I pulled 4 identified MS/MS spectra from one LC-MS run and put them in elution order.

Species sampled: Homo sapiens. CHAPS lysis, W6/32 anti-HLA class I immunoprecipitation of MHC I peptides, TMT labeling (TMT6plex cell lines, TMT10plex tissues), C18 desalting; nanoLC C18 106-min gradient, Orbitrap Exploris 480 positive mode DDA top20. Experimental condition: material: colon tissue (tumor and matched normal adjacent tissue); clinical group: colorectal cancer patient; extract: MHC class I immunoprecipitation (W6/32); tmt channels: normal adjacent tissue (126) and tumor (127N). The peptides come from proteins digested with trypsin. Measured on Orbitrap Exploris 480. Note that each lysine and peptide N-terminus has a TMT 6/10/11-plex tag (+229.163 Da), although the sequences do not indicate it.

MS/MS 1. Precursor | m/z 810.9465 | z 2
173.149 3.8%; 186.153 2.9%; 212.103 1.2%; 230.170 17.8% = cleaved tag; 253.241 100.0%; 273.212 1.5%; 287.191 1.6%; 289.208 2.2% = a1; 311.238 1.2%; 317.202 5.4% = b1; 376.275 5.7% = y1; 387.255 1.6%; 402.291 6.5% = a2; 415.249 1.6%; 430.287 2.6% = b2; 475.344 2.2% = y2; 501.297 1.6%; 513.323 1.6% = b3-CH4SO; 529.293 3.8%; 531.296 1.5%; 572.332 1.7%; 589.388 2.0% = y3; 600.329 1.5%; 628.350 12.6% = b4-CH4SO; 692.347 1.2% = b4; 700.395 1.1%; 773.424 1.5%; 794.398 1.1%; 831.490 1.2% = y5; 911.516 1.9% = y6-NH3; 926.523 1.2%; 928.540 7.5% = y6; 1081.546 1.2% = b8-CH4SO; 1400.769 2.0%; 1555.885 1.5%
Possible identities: {"SIM[+15.9949]DPNQNVK isolated at M+1": "99%"}
Modifications: oxidation on M3 | Intensity explained: 35%

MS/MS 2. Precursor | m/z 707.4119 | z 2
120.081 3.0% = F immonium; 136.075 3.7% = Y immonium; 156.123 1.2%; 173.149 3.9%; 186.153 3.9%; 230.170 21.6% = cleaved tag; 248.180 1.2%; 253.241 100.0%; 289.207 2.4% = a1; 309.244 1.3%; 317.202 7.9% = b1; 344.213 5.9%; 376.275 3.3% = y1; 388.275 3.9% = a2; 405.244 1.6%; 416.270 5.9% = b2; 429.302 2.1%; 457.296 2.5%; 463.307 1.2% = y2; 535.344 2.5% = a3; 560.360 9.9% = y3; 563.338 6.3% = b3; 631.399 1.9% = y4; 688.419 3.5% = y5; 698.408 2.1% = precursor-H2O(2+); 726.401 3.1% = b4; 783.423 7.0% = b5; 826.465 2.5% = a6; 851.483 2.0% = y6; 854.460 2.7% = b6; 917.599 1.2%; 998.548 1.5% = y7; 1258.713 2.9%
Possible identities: {"SVFYGAPSK": "99%"}
Modifications: only the fixed ones | Mass error: +1.6 ppm | Intensity explained: 43%

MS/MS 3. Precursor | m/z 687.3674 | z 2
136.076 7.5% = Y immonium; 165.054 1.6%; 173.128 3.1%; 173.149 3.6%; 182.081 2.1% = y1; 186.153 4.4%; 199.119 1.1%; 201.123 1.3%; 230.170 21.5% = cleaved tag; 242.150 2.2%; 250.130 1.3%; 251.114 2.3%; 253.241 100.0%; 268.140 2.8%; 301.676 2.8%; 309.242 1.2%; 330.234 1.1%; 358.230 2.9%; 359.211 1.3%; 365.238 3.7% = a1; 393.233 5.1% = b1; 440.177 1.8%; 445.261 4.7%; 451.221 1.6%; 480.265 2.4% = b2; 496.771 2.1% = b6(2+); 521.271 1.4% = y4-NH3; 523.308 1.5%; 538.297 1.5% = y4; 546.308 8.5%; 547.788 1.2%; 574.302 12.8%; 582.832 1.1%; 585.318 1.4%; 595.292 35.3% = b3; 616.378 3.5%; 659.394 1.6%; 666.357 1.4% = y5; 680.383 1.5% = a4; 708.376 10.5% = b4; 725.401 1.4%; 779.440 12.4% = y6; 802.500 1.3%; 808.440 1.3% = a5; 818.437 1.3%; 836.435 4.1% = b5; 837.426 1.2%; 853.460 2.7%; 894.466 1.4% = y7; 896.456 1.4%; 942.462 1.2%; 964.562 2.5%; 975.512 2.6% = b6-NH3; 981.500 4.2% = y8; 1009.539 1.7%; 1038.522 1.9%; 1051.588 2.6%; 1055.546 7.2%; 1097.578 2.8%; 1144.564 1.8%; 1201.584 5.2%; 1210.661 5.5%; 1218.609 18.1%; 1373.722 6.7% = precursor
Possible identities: {"YSDIQRSLY": "99%"}
Modifications: only the fixed ones | Mass error: +0.9 ppm | Intensity explained: 36%

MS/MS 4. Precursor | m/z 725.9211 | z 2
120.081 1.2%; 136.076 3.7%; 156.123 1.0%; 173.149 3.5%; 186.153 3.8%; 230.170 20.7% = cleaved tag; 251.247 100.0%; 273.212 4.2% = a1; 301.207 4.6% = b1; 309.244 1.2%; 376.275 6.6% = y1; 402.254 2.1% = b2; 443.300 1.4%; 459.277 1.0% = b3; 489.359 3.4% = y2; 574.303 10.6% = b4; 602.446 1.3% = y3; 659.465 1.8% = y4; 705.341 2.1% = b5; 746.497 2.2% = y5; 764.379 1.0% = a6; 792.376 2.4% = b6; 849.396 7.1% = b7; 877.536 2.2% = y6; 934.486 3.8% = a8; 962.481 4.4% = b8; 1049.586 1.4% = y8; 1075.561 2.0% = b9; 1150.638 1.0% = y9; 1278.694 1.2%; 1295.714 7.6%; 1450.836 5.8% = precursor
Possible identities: {"ATGDMSGLLK": "99%"}
Modifications: only the fixed ones | Mass error: +0.7 ppm | Intensity explained: 42%